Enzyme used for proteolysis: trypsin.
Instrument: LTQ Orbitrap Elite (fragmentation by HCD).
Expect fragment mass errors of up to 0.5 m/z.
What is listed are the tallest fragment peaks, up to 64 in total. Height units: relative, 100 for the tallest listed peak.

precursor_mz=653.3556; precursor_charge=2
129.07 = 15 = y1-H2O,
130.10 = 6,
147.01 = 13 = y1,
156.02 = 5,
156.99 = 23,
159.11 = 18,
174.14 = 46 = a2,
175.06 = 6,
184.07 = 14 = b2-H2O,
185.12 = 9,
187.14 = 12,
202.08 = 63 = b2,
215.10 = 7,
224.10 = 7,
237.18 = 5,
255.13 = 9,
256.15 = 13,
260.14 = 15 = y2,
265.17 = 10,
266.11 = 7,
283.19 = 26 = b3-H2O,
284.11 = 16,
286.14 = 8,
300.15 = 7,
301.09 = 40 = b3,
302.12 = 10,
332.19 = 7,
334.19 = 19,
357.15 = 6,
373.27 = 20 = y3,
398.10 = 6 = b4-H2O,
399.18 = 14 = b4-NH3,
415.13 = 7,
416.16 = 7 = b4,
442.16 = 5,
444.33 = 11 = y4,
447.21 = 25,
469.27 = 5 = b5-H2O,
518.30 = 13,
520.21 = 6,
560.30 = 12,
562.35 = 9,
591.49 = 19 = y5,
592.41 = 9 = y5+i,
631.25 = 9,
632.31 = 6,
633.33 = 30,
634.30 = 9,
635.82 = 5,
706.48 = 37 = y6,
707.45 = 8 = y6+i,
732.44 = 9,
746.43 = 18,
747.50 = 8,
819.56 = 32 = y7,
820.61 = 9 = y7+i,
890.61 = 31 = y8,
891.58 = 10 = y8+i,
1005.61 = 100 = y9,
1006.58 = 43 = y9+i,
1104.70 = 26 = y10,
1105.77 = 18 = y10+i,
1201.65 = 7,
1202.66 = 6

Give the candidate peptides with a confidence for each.
1) NSVDAIDFALIK	0.99